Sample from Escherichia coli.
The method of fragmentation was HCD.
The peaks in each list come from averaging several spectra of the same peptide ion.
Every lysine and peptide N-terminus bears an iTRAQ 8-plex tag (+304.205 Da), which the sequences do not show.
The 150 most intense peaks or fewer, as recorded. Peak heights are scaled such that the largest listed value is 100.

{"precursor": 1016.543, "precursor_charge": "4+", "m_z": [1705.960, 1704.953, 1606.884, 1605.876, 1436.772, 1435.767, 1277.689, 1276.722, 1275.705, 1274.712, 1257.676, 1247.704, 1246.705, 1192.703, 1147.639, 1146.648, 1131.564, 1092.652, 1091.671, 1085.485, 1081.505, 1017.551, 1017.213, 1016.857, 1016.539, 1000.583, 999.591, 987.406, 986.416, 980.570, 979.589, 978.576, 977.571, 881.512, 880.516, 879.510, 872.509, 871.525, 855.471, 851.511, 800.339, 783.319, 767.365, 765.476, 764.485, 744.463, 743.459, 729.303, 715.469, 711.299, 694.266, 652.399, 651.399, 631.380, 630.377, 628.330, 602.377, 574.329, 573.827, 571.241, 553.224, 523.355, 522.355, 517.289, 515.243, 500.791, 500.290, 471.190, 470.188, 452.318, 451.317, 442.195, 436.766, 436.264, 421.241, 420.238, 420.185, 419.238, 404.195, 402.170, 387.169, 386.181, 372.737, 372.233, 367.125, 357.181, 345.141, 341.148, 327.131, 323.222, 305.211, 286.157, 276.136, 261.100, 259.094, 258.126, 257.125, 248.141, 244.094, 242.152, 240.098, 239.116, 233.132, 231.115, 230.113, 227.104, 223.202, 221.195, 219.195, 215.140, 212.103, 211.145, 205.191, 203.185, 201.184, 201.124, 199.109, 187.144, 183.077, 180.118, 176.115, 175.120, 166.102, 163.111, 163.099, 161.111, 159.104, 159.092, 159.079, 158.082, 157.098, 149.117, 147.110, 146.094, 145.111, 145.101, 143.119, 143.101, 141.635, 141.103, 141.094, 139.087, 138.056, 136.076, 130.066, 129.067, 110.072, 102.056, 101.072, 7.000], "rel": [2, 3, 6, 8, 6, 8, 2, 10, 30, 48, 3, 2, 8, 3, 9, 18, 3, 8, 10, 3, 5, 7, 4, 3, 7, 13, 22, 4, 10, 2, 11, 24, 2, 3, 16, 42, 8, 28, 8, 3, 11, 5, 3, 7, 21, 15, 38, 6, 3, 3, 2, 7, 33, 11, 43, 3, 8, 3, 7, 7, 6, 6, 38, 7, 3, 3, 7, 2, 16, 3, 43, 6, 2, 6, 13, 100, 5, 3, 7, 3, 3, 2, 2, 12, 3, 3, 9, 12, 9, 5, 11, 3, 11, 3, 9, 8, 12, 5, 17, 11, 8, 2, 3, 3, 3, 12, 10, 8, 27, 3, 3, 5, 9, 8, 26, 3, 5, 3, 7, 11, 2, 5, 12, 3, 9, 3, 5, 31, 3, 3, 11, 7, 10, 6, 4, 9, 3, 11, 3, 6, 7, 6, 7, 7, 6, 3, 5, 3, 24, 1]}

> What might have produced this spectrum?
{"DPLLQQFQPENETSAAWVVGIDQTLVDIEAK": "very strong, 99%"}

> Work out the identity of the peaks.
451.317  y1
522.355  y2
651.399  y3
764.485  y4
879.510  y5
978.576  y6
1091.671  y7
1192.703  y8
1435.767  y10
1605.876  y12
1704.953  y13
420.238  b1
517.289  b2
630.377  b3
743.459  b4
871.525  b5
999.591  b6
1146.648  b7
1274.712  b8
1257.676  b8-NH3
602.377  a3
715.469  a4
1246.705  a8
1016.539  p 4+
157.098  internal-VG
159.079  internal-SA
187.144  internal-TL-CO
199.109  internal-PE-CO
211.145  internal-PL
212.103  internal-QT-H2O
215.140  internal-TL
227.104  internal-PE
230.113  internal-QT
242.152  internal-LQ
244.094  internal-EN
248.141  internal-QF-CO
257.125  internal-QQ
258.126  internal-AW
276.136  internal-QF
286.157  internal-WV
327.131  internal-NET-H2O
341.148  internal-PEN
345.141  internal-NET
357.181  internal-IDQ
404.195  internal-QQF
470.188  internal-PENE
571.241  internal-PENET
101.072  imm. Q
102.056  imm. E
159.092  imm. W
305.211  cleaved tag
421.241  b1 13C
452.318  y1 13C
471.190  internal-PENE 13C
523.355  y2 13C
631.380  b3 13C
652.399  y3 13C
744.463  b4 13C
765.476  y4 13C
880.516  y5 13C
881.512  y5 13C2
979.589  y6 13C
1000.583  b6 13C
1147.639  b7 13C
1247.704  a8 13C
1275.705  b8 13C
1276.722  b8 13C2
1436.772  y10 13C
1606.884  y12 13C
1705.960  y13 13C

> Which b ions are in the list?
b1, b2, b3, b4, b5, b6, b7 and b8.

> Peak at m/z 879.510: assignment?
The ion observed at m/z 879.510 is y5. It represents the last 5 residues (DIEAK), charge 1+.

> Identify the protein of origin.
Guanosine-inosine kinase (gsk, P0AEW6), residues 19 to 49.